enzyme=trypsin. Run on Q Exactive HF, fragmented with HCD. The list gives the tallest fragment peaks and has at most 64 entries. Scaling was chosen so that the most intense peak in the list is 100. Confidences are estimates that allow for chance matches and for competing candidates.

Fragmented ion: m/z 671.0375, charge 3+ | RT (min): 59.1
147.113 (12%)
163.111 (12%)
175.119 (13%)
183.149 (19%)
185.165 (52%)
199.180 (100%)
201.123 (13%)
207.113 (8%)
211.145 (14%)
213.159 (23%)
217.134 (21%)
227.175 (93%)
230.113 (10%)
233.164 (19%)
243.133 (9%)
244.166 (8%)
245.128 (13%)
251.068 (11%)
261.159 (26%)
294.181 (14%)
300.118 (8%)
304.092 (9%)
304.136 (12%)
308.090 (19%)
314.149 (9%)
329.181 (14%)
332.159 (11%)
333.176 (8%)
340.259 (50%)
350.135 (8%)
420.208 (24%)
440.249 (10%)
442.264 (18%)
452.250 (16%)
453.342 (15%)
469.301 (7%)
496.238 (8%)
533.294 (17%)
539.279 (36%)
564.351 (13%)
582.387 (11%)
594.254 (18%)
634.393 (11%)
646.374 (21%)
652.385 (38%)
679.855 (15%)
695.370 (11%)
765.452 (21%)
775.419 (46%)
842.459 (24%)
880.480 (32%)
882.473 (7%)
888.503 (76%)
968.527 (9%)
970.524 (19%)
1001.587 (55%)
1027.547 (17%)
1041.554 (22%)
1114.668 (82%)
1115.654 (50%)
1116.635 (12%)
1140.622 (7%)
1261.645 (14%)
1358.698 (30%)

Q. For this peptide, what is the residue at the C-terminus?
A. Lysine, K.

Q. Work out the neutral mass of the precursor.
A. Applying (m/z − 1.00728) × 3 yields 2010.091 Da.

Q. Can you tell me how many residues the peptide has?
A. A total of 19 residues.

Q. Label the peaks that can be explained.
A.
147.113	y1
201.123	b2
294.181	y2
452.250	y4
539.279	y5
679.855	y12^2+
765.452	y7
880.480	y8
1027.547	y9
1261.645	y11
1358.698	y12

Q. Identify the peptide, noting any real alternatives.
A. VTKGGPLPFSFDILSSAFK, 0.99

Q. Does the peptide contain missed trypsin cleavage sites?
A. No cut occurred after K3, so the count is 1.